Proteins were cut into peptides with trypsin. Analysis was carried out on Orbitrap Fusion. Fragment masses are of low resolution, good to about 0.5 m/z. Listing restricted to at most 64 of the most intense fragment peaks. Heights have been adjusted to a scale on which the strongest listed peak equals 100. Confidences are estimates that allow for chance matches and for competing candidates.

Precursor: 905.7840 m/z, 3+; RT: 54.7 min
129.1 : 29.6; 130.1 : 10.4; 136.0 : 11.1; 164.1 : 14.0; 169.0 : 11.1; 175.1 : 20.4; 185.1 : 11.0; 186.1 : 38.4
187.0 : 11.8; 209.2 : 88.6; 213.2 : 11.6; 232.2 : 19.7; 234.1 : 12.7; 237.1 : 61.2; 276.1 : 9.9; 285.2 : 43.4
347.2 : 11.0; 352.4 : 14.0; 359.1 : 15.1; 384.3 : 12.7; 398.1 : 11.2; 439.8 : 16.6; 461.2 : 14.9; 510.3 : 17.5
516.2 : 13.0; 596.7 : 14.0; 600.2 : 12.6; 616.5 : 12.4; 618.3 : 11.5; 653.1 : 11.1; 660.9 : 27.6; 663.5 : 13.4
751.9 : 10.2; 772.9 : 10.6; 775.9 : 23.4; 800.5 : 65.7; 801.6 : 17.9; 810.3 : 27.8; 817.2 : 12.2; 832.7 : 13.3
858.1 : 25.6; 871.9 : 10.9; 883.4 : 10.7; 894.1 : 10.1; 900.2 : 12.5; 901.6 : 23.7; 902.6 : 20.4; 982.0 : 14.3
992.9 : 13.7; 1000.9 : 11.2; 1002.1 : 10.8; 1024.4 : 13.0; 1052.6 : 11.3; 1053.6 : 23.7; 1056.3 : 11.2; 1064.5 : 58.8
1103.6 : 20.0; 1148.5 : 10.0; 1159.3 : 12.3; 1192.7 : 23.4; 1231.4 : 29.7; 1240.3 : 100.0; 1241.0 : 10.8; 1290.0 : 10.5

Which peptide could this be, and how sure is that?
HVGTDWNIEIDDKKYTPQEISAR
P(correct): 0.99
Other contenders: -

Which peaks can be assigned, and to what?
1240.3 y21++, 209.2 a2, 800.5 y7, 237.1 b2, 1064.5 y9, 810.3 b7, 660.9 y11++, 901.6 y8, 775.9 y13++, 1192.7 y10, 175.1 y1, 1103.6 y18++, 801.6 y7 isotope, 510.3 b5, 352.4 y6++, 832.7 y14++, 1052.6 b9, 136.0 Y immonium, 276.1 b3-H2O

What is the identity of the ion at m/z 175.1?
m/z 175.1 is identified as y1, representing the last residue (R), charge 1+.

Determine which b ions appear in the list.
b2, b5, b7 and b9.